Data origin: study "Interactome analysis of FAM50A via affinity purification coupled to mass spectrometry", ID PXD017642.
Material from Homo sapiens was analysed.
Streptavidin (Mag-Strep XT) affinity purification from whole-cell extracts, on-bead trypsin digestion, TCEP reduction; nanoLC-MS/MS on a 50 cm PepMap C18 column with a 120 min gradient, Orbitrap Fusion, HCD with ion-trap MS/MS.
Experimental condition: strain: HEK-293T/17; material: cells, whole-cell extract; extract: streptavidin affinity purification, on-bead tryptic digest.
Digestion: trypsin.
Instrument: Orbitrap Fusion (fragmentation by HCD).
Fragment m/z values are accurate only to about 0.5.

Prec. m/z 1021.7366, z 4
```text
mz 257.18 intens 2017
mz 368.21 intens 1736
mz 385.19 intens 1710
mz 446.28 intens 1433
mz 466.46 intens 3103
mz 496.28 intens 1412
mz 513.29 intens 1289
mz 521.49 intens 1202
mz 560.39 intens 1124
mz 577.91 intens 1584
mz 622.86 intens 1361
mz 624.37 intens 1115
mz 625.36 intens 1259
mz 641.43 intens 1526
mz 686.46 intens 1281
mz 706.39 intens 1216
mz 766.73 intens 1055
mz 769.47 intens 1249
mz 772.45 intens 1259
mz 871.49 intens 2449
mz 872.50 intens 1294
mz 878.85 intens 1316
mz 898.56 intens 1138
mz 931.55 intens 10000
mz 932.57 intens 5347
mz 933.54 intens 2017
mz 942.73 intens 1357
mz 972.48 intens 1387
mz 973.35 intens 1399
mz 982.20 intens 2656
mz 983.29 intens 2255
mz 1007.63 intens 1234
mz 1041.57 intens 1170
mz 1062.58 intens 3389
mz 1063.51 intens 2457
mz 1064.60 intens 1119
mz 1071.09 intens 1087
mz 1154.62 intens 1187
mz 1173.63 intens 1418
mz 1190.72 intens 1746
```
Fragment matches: 446.28 (y4), 706.39 (y6), 931.55 (y8), 466.46 (y8++), 1062.58 (y9), 1190.72 (y10), 496.28 (b4), 625.36 (b5), 772.45 (b6), 871.49 (b7), 972.48 (b8), 686.46 (b12++), 942.73 (b16++), 1173.63 (y10-NH3), 1041.57 (b9-H2O), 1154.62 (b10-H2O), 872.50 (b7 iso1), 932.57 (y8 iso1), 1063.51 (y9 iso1)
What it could be:
1) TQHEEFVTSLAQQQQQQQQQQQQLQMPQMEAEVK with an M+1 precursor (confidence 30%)
2) TQHEEFVTSLAQQ(deam)QQQQQQQQQQLQMPQMEAEVK (confidence 10%)
3) TQHEEFVTSLAQQQQ(deam)QQQQQQQQLQMPQMEAEVK (confidence 10%)
4) TQHEEFVTSLAQQQ(deam)QQQQQQQQQLQMPQMEAEVK (confidence 10%)
5) other (confidence 40%)
Neutral mass: 4082.917 Da (M+1 peak)